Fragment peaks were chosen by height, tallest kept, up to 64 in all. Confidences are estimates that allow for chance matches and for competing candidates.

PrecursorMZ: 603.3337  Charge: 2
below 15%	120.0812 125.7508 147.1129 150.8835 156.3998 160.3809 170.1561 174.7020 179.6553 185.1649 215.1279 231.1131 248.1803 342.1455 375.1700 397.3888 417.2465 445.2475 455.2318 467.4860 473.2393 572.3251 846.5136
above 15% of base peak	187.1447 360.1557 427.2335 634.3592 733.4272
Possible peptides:
#1 [-17.0265]-QFTIVC[+57.0215]TLLK (fairly high, 90%)
Error: +0.2 ppm | Intensity explained: 71% | Neutral mass: 1204.653 Da | Residues whose order the peaks leave open: Q1-T3, C6-L9
Fragment annotation: y6+ = 733.43, y5+ = 634.36, b3+ = 360.16, a4+ = 445.25, b4-H2O+ = 455.23, int. C[+57.0215]TL = 375.17, b4+ = 473.24, y7+ = 846.51, b3-H2O+ = 342.15, y1+ = 147.11, a2+ = 231.11, imm(F) = 120.08

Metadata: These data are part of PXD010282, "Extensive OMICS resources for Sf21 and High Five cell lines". The study covers Spodoptera frugiperda and Trichoplusia ni. Conditions of this sample: strain: High Five; material: cells; extract: tryptic peptides, high pH reversed-phase prefractionated; method: MaxQuant Andromeda peak list, HCD FTMS. Proteolysis was carried out with trypsin. The software merged each recognised isotope cluster into one peak at charge 1.